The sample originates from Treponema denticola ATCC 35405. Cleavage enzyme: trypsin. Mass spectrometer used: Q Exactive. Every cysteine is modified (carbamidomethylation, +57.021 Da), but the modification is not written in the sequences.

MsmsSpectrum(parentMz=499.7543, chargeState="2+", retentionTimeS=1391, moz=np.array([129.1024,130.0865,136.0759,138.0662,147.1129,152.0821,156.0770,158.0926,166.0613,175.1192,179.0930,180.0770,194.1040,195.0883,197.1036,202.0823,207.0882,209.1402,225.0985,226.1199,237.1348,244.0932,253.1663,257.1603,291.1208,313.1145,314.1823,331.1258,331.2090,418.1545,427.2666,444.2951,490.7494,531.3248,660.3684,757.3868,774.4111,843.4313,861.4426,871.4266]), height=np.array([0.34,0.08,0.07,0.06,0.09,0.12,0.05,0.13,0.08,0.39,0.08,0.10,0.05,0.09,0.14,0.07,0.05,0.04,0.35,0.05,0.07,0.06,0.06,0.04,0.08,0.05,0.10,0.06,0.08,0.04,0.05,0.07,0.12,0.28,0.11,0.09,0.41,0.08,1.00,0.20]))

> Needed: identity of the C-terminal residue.
R (arginine).

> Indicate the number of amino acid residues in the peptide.
Residues: 9.

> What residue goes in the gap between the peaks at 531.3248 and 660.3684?
Delta = 129.0436; match: glutamate (E) (residue mass 129.0426).

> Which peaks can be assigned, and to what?
861.4426 (y(8)); 774.4111 (y(7)); 175.1192 (y(1)); 225.0985 (b(2)); 531.3248 (y(5)); 197.1036 (a(2)); 158.0926 (y(1)-NH3); 490.7494 (p-H2O^2+); 660.3684 (y(6)); 314.1823 (y(3)-NH3); 757.3868 (y(7)-NH3); 843.4313 (y(8)-H2O); 331.2090 (y(3)); 444.2951 (y(4)); 202.0823 (int SN); 331.1258 (int SNE); 244.0932 (int NE); 427.2666 (y(4)-NH3); 313.1145 (int SNE-H2O); 207.0882 (b(2)-H2O); 257.1603 (y(2)-NH3); 418.1545 (int SNES)

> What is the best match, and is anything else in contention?
HSNESLGVR
Confidence in the match: 0.99
Close rivals: nothing close

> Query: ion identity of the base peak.
Peak m/z 861.4426 -> y(8): the last 8 residues (SNESLGVR), charge 1+.

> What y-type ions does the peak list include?
y1, y3, y4, y5, y6, y7 and y8.

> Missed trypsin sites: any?
No, none.

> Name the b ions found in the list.
b2.